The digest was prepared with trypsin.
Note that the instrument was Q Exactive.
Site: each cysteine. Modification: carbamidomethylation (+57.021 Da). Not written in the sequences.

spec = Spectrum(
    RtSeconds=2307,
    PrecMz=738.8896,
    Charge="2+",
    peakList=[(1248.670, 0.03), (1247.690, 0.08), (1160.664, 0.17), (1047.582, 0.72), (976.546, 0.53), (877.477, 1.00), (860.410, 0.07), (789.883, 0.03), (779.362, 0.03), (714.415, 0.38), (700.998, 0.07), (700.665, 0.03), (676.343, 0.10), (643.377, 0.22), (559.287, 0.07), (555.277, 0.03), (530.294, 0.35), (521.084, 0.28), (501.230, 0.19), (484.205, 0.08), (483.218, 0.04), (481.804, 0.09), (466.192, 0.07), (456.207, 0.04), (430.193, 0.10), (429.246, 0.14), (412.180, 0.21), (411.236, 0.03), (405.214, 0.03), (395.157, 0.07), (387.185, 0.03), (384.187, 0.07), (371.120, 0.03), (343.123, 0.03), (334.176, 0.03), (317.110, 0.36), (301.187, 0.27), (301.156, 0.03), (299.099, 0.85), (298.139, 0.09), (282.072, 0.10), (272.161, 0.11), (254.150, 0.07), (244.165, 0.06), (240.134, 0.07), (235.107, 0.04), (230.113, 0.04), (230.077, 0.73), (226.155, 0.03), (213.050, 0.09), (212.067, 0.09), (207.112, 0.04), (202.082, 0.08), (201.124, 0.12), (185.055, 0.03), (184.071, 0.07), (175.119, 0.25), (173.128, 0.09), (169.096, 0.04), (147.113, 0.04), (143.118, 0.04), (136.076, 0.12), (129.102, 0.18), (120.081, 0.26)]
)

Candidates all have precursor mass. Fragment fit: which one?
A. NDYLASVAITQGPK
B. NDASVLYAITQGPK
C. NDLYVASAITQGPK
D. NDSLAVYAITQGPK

It's D: NDSLAVYAITQGPK.

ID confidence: 0.99
Assignments: 129.10 [y1-18] | 136.08 [Imm-Y] | 147.11 [y1] | 173.13 [int SL-28] | 201.12 [int SL] | 202.08 [a2] | 207.11 [int YA-28] | 212.07 [b2-18] | 213.05 [b2-17] | 226.16 [y2-18] | 230.08 [b2] | 230.11 [int TQ] | 235.11 [int YA] | 244.17 [y2] | 254.15 [int SLA-18] | 272.16 [int SLA] | 299.10 [b3-18] | 301.19 [y3] | 317.11 [b3] | 334.18 [int AVY] | 384.19 [int TQGP] | 387.19 [int DSLA] | 405.21 [int AVYA] | 411.24 [y4-18] | 412.18 [b4-18] | 429.25 [y4] | 430.19 [b4] | 483.22 [b5-18] | 484.21 [b5-17] | 501.23 [b5] | 530.29 [y5] | 643.38 [y6] | 714.42 [y7] | 877.48 [y8] | 976.55 [y9] | 1047.58 [y10] | 1160.66 [y11] | 1247.69 [y12]